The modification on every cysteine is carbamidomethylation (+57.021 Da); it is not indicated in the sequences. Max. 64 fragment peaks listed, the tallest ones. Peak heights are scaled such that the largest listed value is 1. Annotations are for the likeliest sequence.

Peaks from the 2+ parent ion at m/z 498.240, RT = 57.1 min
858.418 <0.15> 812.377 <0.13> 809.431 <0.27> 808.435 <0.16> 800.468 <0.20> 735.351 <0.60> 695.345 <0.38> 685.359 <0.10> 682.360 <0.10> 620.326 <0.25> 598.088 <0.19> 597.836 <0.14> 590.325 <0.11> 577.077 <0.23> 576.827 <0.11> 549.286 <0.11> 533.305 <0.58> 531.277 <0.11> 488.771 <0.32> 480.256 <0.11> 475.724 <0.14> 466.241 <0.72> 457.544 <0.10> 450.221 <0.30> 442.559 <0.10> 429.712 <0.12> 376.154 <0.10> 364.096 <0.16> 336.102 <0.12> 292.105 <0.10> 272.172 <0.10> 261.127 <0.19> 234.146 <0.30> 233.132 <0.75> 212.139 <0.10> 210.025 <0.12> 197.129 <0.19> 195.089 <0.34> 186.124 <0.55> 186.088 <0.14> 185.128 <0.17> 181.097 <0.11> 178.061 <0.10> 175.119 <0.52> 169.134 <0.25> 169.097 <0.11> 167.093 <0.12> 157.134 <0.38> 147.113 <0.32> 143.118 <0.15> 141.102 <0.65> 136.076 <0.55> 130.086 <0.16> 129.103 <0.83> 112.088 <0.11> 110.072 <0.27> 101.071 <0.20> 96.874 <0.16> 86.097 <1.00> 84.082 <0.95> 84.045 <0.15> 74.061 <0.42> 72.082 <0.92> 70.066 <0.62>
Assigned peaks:
147.113: y1 +K
234.146: y2 +S
450.221: y4 +SE
549.286: y5 +V
620.326: y6 +A
735.351: y7 +D
261.127: b2 +M(+15.99)L
376.154: b3 +D
129.103: y1-H2O
130.086: y1-NH3
531.277: y5-H2O
197.129: b2-CH4SO
233.132: a2
466.241: precursor-CH4SO 2+
72.082: immonium V
84.045: immonium E-H2O
84.082: immonium K-NH3
86.097: immonium L/I
Rank 1: M(+15.99)LDAVSESK
Posterior probability: 99%
PTMs: oxidation on M1; Intensity explained: 43%; Neutral mass: 994.465 Da

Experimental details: Sample details: organism: Synechococcus; treatment: cyanophage infection. Cleaved with trypsin. Acquisition: HCD on Q Exactive.